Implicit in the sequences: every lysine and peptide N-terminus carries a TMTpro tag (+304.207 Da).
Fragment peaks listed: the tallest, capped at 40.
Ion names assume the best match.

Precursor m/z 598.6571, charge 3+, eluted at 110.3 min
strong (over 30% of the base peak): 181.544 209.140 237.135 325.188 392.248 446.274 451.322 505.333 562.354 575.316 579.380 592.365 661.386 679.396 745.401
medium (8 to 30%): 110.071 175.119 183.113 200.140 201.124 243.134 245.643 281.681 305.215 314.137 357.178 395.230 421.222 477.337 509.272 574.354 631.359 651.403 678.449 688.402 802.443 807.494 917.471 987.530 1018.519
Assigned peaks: {"y1": 175.119, "tag ion": 305.215, "internal PTD": 314.137, "internal NLE": 357.178, "b1": 392.248, "y4": 446.274, "a2": 477.337, "b2": 505.333, "b3-18": 574.354, "y5": 575.316, "b3": 592.365, "a4": 651.403, "b4-18": 661.386, "b4": 679.396, "y6": 688.402, "y7": 802.443, "y8": 917.471, "y9": 1018.519}
Putative peptide: SLSSPTDNLELSAR (confidence 0.99)
Precursor error: +0.2 ppm; Intensity explained: 38%; Bond coverage: 11 of 13; Protein match: ARF GTPase-activating protein GIT1 (Git1, Q68FF6); Residues: 368-381; Measured neutral mass: 1792.949 Da; Order not shown by the fragments: L11-A13

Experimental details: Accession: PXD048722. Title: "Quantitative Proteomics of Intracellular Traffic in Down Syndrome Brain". The biological source of the sample is Mus musculus. Sample details: strain: Ts65Dn x B6C3F1 offspring; material: cerebral cortex synaptic fraction; extract: Triton-insoluble synaptic fraction. Protein digestion was performed with trypsin. The instrument used was Orbitrap Fusion.